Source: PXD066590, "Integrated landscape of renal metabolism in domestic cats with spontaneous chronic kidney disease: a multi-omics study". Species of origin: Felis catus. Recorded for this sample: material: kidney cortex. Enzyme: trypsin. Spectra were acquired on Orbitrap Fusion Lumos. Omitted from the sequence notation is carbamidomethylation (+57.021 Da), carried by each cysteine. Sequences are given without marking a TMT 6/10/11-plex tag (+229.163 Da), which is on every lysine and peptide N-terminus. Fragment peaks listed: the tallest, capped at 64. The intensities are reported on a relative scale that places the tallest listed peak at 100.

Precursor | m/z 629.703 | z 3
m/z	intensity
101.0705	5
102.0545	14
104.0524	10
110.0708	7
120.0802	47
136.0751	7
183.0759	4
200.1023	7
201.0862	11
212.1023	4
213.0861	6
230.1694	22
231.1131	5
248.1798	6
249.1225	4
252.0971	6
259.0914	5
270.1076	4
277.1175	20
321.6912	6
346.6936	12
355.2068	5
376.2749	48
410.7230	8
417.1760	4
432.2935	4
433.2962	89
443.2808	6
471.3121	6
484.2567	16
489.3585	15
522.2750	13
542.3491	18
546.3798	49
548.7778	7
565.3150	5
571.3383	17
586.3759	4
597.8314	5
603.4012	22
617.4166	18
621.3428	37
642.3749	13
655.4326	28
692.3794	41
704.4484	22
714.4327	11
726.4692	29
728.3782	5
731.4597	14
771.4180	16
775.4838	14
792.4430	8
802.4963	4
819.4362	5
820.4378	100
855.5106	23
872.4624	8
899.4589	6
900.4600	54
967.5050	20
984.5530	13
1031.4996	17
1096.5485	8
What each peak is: 376.2749 (y1 +K), 489.3585 (y2 +L), 603.4012 (y3 +N), 731.4597 (y4 +Q), 802.4963 (y5 +A), 471.3121 (b2 +IQ), 542.3491 (b3 +A), 655.4326 (b4 +L), 726.4692 (b5 +A), 855.5106 (b6 +E), 984.5530 (b7 +E), 586.3759 (y3-NH3), 714.4327 (y4-NH3), 101.0705 (immonium Q), 102.0545 (immonium E), 230.1694 (tag ion)
What it could be:
#1 IQALAEETAQNLK [0.99]
Elemental formula: C77[13C]8H145N19[15N]2O26 | Monoisotopic mass: 1886.0879 Da | Share of listed intensity explained: 26% | Source protein: Exocyst complex component 8 (EXOC8, A0ABI7XLJ6) | Residues: 48-60 | Organism: Felis catus